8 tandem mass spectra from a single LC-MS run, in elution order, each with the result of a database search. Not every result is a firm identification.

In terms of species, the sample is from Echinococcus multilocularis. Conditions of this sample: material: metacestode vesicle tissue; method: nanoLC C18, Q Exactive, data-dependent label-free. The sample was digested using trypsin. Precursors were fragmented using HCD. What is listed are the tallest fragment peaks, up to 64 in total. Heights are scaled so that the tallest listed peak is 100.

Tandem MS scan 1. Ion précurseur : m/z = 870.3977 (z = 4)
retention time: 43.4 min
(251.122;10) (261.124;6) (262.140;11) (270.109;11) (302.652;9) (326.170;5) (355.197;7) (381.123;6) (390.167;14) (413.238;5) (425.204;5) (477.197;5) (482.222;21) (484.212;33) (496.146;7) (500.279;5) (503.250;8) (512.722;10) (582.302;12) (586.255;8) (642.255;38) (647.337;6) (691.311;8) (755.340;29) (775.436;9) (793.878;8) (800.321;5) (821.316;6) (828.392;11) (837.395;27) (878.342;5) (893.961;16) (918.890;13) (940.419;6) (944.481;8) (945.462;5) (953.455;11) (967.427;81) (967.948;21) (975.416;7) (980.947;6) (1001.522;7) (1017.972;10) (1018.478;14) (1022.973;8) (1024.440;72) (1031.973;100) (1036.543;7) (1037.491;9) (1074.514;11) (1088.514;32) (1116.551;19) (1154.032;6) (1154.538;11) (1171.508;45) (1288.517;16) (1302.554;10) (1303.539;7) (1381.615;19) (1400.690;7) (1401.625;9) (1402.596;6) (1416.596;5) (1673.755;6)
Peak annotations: 262.14 y2 +DK | 425.20 y3 +Y | 482.22 y4 +G | 642.26 y5 +C(+57.02) | 755.34 y6 +I | 967.43 y8 +PD | 484.21 y8^2 | 1024.44 y9 +G | 512.72 y9^2 | 1171.51 y10 +F | 586.26 y10^2 | 1302.55 y11 +M | 1303.54 y22^2 | 413.24 b4 | 500.28 b5 +S | 647.34 b6 +F | 775.44 b7 +K | 1001.52 b9 +PE | 1116.55 b10 +D | 1400.69 b12 +FH | 793.88 b14^2 +GE | 1673.76 b15 +S | 837.40 b15^2 | 1031.97 b18^2 +PYE | 1088.51 b19^2 +I | 1154.03 b20^2 +M | 828.39 b15-H2O^2 | 1022.97 b18-H2O^2 | 261.12 internal-PY | 270.11 internal-GPD | 326.17 internal-PDI | 355.20 internal-KPE | 381.12 internal-C(+57.02)GY | 390.17 internal-PYE | 477.20 internal-ESPY | 496.15 internal-C(+57.02)GYD | 503.25 internal-PYEI | 1154.54 b20^2 iso1
Top candidate: LLGESFKPEDFHGESPYEIMFGPDIC(+57.02)GYDK selected as M+1 0.99
Formula: C158H225N35O50S2; Neutral mass: 3477.562 Da (M+1 peak); Order taken from the database: L1-E4, F11-H12, G13-E14, P16-E18, P23-D24, D29-K30

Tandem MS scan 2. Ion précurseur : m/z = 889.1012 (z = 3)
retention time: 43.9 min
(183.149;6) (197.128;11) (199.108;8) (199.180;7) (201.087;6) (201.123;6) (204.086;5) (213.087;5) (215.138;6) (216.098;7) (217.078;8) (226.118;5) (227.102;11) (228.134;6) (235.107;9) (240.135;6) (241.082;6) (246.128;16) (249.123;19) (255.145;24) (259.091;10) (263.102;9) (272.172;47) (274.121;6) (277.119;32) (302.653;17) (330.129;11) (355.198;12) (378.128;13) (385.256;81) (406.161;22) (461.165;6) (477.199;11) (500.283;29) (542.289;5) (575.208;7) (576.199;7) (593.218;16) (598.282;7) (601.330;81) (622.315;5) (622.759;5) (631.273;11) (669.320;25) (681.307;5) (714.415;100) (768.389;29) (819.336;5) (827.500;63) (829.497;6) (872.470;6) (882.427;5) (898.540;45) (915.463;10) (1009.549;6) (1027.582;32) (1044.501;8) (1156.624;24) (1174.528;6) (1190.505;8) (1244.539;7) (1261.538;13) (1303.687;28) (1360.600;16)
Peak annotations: 272.17 y2 +PR | 385.26 y3 +L | 500.28 y4 +D | 601.33 y5 +T | 714.42 y6 +L | 827.50 y7 +I | 898.54 y8 +A | 1027.58 y9 +E | 1156.62 y10 +E | 1303.69 y11 +F | 263.10 b2 +FD | 378.13 b3 +D | 593.22 b5 +TN | 1190.51 b10 | 1261.54 b11 +A | 631.27 b11^2 | 1360.60 b12 +V | 255.15 y2-NH3 | 461.17 b4-H2O | 575.21 b5-H2O | 576.20 b5-NH3 | 622.76 b11-NH3^2 | 235.11 a2 | 882.43 parent-H2O^3 | 197.13 internal-LT-H2O | 199.11 internal-PE-CO | 201.09 internal-EA | 215.14 internal-LT | 216.10 internal-TN | 227.10 internal-PE | 241.08 internal-EE-H2O | 249.12 internal-FE-CO | 259.09 internal-EE | 277.12 internal-FE | 330.13 internal-EEA | 355.20 internal-PEK | 406.16 internal-FEE | 477.20 internal-FEEA | 598.28 internal-PEKEN | 669.32 internal-PEKENA
Top candidate: FDDTNPEKENAVFEEAILTDLPR selected as M+2 0.99
Formula: C117H179N29O42; Neutral mass: 2664.282 Da (M+2 peak); Order taken from the database: F1-D2, T4-N5, P6-N10, P22-R23

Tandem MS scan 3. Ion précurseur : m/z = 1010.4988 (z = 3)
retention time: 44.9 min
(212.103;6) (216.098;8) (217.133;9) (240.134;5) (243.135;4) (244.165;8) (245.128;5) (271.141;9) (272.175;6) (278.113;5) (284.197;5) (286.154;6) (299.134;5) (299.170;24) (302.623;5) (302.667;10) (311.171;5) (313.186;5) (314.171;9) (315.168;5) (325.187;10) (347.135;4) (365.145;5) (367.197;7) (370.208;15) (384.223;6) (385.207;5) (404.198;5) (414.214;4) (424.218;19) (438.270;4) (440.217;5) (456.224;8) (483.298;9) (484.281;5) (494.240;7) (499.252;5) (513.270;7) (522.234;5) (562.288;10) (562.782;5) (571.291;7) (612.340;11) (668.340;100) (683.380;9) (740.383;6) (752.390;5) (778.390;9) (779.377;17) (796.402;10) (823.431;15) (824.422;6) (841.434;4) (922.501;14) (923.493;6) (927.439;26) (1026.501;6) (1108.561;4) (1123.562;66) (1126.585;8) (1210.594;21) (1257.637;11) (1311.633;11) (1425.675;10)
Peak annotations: 367.20 y3 +GYK | 424.22 y4 +G | 571.29 y5 +F | 668.34 y6 +P | 796.40 y7 +Q | 927.44 y8 +M | 1026.50 y9 +V | 1123.56 y10 +P | 562.29 y10^2 | 1210.59 y11 +S | 1311.63 y12 +T | 1425.68 y13 +N | 299.17 b3 +VAQ | 370.21 b4 +A | 483.30 b5 +L | 612.34 b6 +E | 683.38 b7 +A | 740.38 b8 +G | 841.43 b9 +T | 1126.59 b11 +VW | 779.38 y7-NH3 | 823.43 b9-H2O | 824.42 b9-NH3 | 922.50 b10-H2O | 923.49 b10-NH3 | 1108.56 b11-H2O | 216.10 internal-NT | 217.13 internal-PF-CO | 243.14 internal-LE | 245.13 internal-PF | 271.14 internal-AQA | 278.11 internal-YN | 286.15 internal-VW | 313.19 internal-QAL | 314.17 internal-ALE | 315.17 internal-INS | 347.14 internal-NSY-H2O | 365.15 internal-NSY | 384.22 internal-AQAL | 385.21 internal-ALEA | 414.21 internal-WIN | 456.22 internal-PVMQ | 522.23 internal-PFGGY
Top candidate: VAQALEAGTVWINSYNTSPVMQPFGGYK selected as M+1 0.75; else VAQALEAGTVWIN(+0.98)SYNTSPVMQPFGGYK 0.20
Either deamidation, or the instrument picked a heavier isotope.
Neutral mass: 3028.475 Da (M+1 peak)

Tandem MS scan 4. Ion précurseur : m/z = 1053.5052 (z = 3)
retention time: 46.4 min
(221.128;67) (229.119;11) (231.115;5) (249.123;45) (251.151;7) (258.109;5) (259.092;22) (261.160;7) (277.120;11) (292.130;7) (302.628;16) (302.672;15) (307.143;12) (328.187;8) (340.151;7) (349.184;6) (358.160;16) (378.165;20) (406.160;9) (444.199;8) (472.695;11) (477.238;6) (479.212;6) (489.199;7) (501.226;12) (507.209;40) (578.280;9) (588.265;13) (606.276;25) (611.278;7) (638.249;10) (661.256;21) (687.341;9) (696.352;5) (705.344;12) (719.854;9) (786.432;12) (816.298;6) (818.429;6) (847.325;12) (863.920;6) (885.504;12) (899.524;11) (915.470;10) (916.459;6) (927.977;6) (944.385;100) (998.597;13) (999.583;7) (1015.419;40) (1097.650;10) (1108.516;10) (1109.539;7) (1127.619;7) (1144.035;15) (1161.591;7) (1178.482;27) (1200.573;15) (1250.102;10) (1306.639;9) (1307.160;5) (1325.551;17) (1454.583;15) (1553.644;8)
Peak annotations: 307.14 y2 +C(+57.02)K | 444.20 y3 +H | 501.23 y4 +G | 661.26 y5 +C(+57.02) | 847.33 y6 +W | 944.39 y7 +P | 472.70 y7^2 | 1015.42 y8 +A | 1178.48 y9 +Y | 1325.55 y10 +F | 1454.58 y11 +E | 1553.64 y12 +V | 249.12 b2 +TF | 378.17 b3 +E | 507.21 b4 +E | 606.28 b5 +V | 705.34 b6 +V | 818.43 b7 +L | 696.35 b12^2 | 231.12 b2-H2O | 489.20 b4-H2O | 588.27 b5-H2O | 687.34 b6-H2O | 221.13 a2 | 479.21 a4 | 578.28 a5 | 229.12 internal-EV | 259.09 internal-EE | 277.12 internal-FE | 328.19 internal-EVV | 340.15 internal-EEV-H2O | 358.16 internal-EEV | 406.16 internal-FEE | 638.25 internal-PWC(+57.02)GH
Top candidate: TFEEVVLDKSKDVLVEFYAPWC(+57.02)GHC(+57.02)K selected as M+2 0.90
Formula: C144H214N34O42S2; Neutral mass: 3157.494 Da (M+2 peak); Order taken from the database: T1-F2, D8-D12, V13-L14, C25-K26

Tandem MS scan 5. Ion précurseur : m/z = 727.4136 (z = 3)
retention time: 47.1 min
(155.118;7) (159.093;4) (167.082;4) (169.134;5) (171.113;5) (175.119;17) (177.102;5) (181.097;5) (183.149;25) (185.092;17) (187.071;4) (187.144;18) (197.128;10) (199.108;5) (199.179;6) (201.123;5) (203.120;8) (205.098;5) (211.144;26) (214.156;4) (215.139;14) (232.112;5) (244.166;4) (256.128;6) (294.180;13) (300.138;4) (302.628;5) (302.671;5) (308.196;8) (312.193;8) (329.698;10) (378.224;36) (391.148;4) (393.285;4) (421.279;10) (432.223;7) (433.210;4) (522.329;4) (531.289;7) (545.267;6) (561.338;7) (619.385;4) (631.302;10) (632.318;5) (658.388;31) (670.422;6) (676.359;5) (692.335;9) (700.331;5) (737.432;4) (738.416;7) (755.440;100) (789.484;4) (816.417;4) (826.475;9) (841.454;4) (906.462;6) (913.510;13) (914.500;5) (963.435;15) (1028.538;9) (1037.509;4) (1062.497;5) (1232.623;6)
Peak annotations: 175.12 y1 +R | 561.34 y5 | 658.39 y6 +P | 329.70 y6^2 | 755.44 y7 +P | 378.22 y7^2 | 826.48 y8 +A | 913.51 y9 +S | 1028.54 y10 +D | 1232.62 y12 +GF | 215.14 b2 +IT | 312.19 b3 +P | 522.33 b5 +LP | 737.43 y7-H2O | 738.42 y7-NH3 | 197.13 b2-H2O | 294.18 b3-H2O | 187.14 a2 | 167.08 internal-PS-H2O | 171.11 internal-LG | 177.10 internal-GF-CO | 181.10 internal-TP-H2O | 183.15 internal-PL-CO | 185.09 internal-PS | 199.11 internal-TP | 205.10 internal-GF | 211.14 internal-PL | 256.13 internal-SAP | 308.20 internal-PLP | 421.28 internal-PLPL | 433.21 internal-LGFD | 619.39 internal-PLPLPT
Top candidate: ITPLPLPTLGFDSAPPSSVLR selected as M+2 0.99
Formula: C101H164N24O29; Neutral mass: 2179.219 Da (M+2 peak); Order taken from the database: I1-T2, L4-P5, L6-L9, G10-F11, S17-L20

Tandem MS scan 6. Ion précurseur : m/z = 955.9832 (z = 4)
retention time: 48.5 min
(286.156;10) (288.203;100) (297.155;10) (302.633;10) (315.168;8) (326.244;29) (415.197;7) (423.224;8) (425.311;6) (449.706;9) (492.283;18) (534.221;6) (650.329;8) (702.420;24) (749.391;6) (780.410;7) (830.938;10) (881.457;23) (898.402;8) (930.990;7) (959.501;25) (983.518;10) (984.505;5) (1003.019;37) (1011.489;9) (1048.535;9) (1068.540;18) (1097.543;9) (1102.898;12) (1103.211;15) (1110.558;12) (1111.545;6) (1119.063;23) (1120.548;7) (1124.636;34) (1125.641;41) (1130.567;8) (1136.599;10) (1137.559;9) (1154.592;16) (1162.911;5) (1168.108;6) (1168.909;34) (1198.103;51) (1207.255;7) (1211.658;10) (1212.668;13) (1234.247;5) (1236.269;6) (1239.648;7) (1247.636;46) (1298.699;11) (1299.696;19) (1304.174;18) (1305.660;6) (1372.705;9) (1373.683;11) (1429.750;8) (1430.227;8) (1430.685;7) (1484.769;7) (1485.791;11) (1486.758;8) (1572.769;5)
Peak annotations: 288.20 y2 +LR | 983.52 y9 | 780.41 y13^2 | 830.94 y14^2 +T | 881.46 y15^2 +T | 930.99 y16^2 +V | 959.50 y17^2 +G | 1003.02 y18^2 +S | 1068.54 y19^2 +M | 1119.06 y20^2 +T | 1154.59 y21^2 +A | 1198.10 y22^2 +S | 1247.64 y23^2 +V | 1304.17 y24^2 +L | 1372.71 y25^2 +H | 1429.75 y26^2 +N | 1048.54 y29^3 +GDL | 1102.90 y30^3 +Y | 1168.91 y32^3 +PT | 315.17 b3 +LSN | 1130.57 b22^2 | 1110.56 y20-NH3^2 | 297.16 b3-H2O | 534.22 internal-PTYGD
Top candidate: LSNPTYGDLNHLVSATMSGVTTC(+57.02)LRFPGQLNADLR selected as M+2 0.85; else LSNPTYGDLN(+0.98)HLVSATMSGVTTC(+57.02)LRFPGQLNADLR selected as M+1 0.10
Either deamidation, or the instrument picked a heavier isotope.
Formula: C164H264N48O53S2; Neutral mass: 3819.904 Da (M+2 peak); Order taken from the database: L1-N3, P4-T5, G7-L9, C23-F26, P27-D33, L34-R35

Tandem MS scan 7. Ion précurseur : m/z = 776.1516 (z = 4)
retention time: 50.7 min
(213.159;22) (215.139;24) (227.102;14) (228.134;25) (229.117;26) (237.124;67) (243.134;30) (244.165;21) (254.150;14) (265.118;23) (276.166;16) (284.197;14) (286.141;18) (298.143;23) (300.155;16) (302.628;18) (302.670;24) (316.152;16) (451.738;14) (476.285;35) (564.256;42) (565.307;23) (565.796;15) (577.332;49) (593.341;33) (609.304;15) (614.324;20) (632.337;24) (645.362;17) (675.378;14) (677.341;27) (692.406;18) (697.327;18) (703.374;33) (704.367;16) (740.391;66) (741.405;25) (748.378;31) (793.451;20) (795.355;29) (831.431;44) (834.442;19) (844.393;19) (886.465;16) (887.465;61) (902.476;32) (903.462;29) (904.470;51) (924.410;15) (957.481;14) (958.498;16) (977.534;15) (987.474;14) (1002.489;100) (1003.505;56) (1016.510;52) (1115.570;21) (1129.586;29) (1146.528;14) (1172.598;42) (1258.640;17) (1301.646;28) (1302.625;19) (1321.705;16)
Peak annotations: 276.17 y2 +TR | 476.29 y4 +SI | 577.33 y5 +T | 740.39 y6 +Y | 887.47 y7 +F | 1002.49 y8 +D | 1115.57 y9 +I | 1172.60 y10 +G | 1301.65 y11 +E | 632.34 b6 | 703.37 b7 +A | 831.43 b8 +Q | 902.48 b9 +A | 451.74 b9^2 | 1016.51 b10 +N | 1129.59 b11 +I | 565.31 b11^2 | 1258.64 b12 +E | 614.32 b6-H2O | 675.38 a7 | 215.14 internal-TL | 228.13 internal-NI | 229.12 internal-ID | 237.12 internal-YT-CO | 243.13 internal-IE | 265.12 internal-YT | 286.14 internal-GID | 298.14 internal-IDS-H2O | 300.16 internal-LEG | 316.15 internal-IDS
Top candidate: RTLSSSAQANIEIDSLLEGIDFYTSITR selected as M+1 0.99
Formula: C134H218N36O48; Neutral mass: 3100.577 Da (M+1 peak); Order taken from the database: R1-S6, I13-L17, S25-I26, T27-R28

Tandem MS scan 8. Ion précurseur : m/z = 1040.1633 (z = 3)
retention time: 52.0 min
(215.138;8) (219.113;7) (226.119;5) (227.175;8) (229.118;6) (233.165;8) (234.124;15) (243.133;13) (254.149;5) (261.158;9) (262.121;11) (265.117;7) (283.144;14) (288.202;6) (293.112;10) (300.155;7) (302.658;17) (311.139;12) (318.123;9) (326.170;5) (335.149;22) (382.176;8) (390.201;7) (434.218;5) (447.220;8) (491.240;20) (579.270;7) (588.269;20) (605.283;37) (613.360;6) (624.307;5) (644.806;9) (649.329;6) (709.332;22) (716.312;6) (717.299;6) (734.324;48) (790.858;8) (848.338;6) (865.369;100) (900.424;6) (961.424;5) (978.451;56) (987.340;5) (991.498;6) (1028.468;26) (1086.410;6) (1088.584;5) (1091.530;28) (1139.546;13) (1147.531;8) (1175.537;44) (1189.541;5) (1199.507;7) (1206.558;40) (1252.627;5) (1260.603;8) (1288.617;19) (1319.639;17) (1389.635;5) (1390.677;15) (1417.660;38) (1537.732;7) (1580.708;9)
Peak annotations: 335.15 y2 +C(+57.02)R | 434.22 y3 +V | 491.24 y4 +G | 605.28 y5 +N | 734.32 y6 +E | 865.37 y7 +M | 978.45 y8 +L | 1091.53 y9 +L | 1206.56 y10 +D | 1319.64 y11 +L | 1390.68 y12 +A | 1537.73 y13 +F | 649.33 b5 | 1028.47 b8 +TDY | 1175.54 b9 +F | 588.27 b9^2 | 1288.62 b10 +I | 644.81 b10^2 | 1417.66 b11 +E | 709.33 b11^2 | 1580.71 b12 +Y | 790.86 b12^2 | 318.12 y2-NH3 | 716.31 y6-H2O | 717.30 y6-NH3 | 848.34 y7-NH3 | 961.42 y8-NH3 | 1189.54 y10-NH3 | 579.27 b9-H2O^2 | 1147.53 a9 | 215.14 internal-IE-CO | 219.11 internal-FA | 227.18 internal-LL | 229.12 internal-LD | 233.17 internal-FI-CO | 243.13 internal-IE | 261.16 internal-FI | 265.12 internal-YE-CO | 283.14 internal-YF-CO | 293.11 internal-YE | 300.16 internal-ALD | 311.14 internal-YF | 382.18 internal-YFA | 390.20 internal-FIE | 447.22 internal-FALD
Top candidate: SLRYETDYFIEYFALDLLMENGVC(+57.02)R selected as M+1 0.99
Formula: C141H209N33O43S2; Neutral mass: 3117.468 Da (M+1 peak); Order taken from the database: S1-E5, T6-Y8, C24-R25